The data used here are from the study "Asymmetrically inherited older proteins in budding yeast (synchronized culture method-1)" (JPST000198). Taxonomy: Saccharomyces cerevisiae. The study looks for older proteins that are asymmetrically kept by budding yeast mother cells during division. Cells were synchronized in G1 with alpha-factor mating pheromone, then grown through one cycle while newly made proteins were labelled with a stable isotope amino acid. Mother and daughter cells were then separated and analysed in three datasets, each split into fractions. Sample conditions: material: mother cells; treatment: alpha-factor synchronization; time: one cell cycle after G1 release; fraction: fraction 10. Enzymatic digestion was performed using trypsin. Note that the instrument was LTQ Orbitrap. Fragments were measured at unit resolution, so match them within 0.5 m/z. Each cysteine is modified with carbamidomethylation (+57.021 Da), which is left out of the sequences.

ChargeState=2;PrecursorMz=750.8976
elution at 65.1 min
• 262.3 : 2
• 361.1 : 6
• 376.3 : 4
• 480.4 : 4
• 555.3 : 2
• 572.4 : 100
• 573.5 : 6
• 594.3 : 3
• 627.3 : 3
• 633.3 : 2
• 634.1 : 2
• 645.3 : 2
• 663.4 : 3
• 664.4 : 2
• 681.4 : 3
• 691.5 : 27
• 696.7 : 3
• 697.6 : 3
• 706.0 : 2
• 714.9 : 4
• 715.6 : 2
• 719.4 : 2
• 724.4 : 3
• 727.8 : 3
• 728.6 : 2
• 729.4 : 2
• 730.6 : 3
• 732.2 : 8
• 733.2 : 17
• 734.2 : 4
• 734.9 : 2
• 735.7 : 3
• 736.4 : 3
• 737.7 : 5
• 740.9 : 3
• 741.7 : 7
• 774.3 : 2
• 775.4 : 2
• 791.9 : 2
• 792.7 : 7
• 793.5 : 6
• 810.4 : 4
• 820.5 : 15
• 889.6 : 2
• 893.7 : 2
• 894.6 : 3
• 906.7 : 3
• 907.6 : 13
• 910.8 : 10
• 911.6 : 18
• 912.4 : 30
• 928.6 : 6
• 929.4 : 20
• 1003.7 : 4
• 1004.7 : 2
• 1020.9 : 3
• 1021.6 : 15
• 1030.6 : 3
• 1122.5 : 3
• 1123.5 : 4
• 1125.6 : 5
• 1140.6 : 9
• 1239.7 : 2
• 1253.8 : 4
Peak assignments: 572.4 b5 or y10(2+), 911.6 y8-18, 912.4 y8-17, 929.4 y8, 1125.6 y10-18
Candidate sequences:
1. ENNTINLNRGLSR, probability 65%
2. none of these, probability 35%
Neutral mass: 1499.781 Da